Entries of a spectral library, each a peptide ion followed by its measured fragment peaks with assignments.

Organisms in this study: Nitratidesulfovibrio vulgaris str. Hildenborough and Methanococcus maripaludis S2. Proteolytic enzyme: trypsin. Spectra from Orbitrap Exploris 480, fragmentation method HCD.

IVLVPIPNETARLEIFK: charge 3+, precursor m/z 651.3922
120.081 / 144 immonium F | 129.103 / 325 y1-H2O | 130.087 / 125 y1-NH3
146.419 / 117 | 147.113 / 567 y1 | 183.150 / 2124 internal-PI-CO
183.169 / 140 | 185.165 / 3474 a2 | 197.130 / 234 internal-VP
211.145 / 1107 internal-PI | 212.104 / 157 internal-PN | 213.160 / 5059 b2
223.108 / 672 | 245.081 / 115 | 251.103 / 145
281.223 / 283 | 294.181 / 656 y2 | 310.214 / 260 internal-LVP
312.231 / 322 internal-VLV | 326.244 / 3386 b3 | 326.294 / 143
341.149 / 134 internal-PNE | 397.318 / 366 a4 | 407.265 / 252 y3
425.312 / 376 b4 | 441.762 / 498 | 456.233 / 182
509.275 / 110 | 509.953 / 164 | 510.288 / 223
512.776 / 284 | 567.810 / 171 | 568.308 / 182
572.314 / 111 | 586.315 / 177 | 610.839 / 114 y10 2+
616.336 / 134 | 659.363 / 10000 y11 2+ | 680.891 / 179
715.908 / 456 y12 2+ | 738.399 / 307 | 755.922 / 224 y13-NH3 2+
764.432 / 5996 y13 2+ | 765.110 / 153 | 794.957 / 148
795.444 / 130 | 813.965 / 1146 y14 2+ | 870.503 / 562 y15 2+
882.531 / 354 | 911.451 / 219 | 923.521 / 132
948.456 / 131 | 977.581 / 277 y8 | 980.052 / 130
1024.545 / 513 | 1106.623 / 127 y9 | 1121.602 / 242
1171.605 / 434 | 1189.629 / 142 | 1190.593 / 114
1220.676 / 260 y10 | 1234.696 / 189 | 1235.683 / 184
1317.718 / 3479 y11 | 1319.089 / 162 | 1381.766 / 102
1430.805 / 138 y12 | 1527.856 / 336 y13 | 1528.879 / 229 b14-NH3
Confidence: very high, 99%